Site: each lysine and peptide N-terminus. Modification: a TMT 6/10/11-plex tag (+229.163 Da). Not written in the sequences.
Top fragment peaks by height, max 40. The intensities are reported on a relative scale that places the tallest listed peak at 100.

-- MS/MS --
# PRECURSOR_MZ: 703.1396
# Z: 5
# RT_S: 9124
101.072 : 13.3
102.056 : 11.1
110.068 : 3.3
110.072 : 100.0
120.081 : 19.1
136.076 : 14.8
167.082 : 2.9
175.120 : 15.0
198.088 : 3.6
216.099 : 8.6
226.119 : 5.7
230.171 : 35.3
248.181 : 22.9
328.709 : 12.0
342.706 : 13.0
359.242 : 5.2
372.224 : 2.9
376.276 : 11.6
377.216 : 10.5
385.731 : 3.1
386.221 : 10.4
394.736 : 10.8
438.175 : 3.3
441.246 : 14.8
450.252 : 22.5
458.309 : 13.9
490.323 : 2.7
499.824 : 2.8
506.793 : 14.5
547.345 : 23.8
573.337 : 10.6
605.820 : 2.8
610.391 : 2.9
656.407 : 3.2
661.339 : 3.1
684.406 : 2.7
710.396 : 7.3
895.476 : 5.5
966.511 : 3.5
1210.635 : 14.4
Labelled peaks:
  175.120 y1 +R
  359.242 y3 +LA
  458.309 y4 +V
  573.337 y5 +D
  710.396 y6 +H
  895.476 y8 +NA
  966.511 y9 +A
  1210.635 y11 +PF
  605.820 y11^2
  490.323 b2 +LF
  547.345 b3 +G
  684.406 b4 +H
  342.706 b4^2
  386.221 b5^2 +S
  450.252 b6^2 +Q
  506.793 b7^2 +L
  661.339 y12-NH3^2
  377.216 b5-H2O^2
  441.246 b6-H2O^2
  656.407 a4
  198.088 SQ-H2O internal
  216.099 SQ internal
  226.119 QP internal
  438.175 GDHQ internal
  101.072 imm. Q
  110.072 imm. H
  120.081 imm. F
  230.171 intact tag
Best candidate: LFGHSQLLQS[+79.9663]DDDVGDHQPFANAHDVLAR, highly likely; alternatively LFGHS[+79.9663]QLLQSDDDVGDHQPFANAHDVLAR, less likely
Same sequence; the site is what is uncertain.
Elemental formula: C147[13C]4H229N43[15N]O51P
Calculated mass: 3510.6521 Da
Mass error: +2.7 ppm
Matched intensity: 79%
Precursor neutral mass: 3510.662 Da
Stretches of unproven order: L1-F2, L8-Q18, P19-F20, N22-A23, L27-A28

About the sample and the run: The sample comes from Mus musculus. Proteins were proteolysed with trypsin. Dissociation method: HCD.